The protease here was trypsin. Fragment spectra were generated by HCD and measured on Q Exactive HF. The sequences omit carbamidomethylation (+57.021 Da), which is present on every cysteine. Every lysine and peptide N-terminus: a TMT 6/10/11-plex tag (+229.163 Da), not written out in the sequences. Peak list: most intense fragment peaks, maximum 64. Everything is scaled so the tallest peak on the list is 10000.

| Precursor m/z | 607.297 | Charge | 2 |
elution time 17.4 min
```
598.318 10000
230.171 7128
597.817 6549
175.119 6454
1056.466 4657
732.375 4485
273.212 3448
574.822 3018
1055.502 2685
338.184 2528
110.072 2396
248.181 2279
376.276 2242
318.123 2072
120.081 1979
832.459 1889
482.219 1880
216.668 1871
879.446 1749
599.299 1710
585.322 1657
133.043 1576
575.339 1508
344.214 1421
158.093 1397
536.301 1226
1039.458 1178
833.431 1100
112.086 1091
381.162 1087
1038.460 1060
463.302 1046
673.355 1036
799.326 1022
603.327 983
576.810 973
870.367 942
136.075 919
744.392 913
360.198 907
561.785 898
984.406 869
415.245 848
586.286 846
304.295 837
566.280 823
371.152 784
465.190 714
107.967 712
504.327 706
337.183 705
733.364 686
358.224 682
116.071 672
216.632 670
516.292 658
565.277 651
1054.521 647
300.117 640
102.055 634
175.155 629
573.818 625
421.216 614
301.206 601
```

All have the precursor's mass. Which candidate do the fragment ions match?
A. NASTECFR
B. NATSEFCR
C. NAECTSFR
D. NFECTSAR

B: NATSEFCR.

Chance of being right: 99%
Identified fragments:
ion	m/z
y1	175.119
y3	482.219
y6	799.326
y7	870.367
b1	344.214
b2	415.245
b3	516.292
b4	603.327
b5	732.375
b6	879.446
b7	1039.458
y1-NH3	158.093
y2-NH3	318.123
y3-NH3	465.190
b4-H2O	585.322
imm(E)	102.055
imm(R-NH3)	112.086
imm(F)	120.081
imm(C(cam))	133.043
intact tag	230.171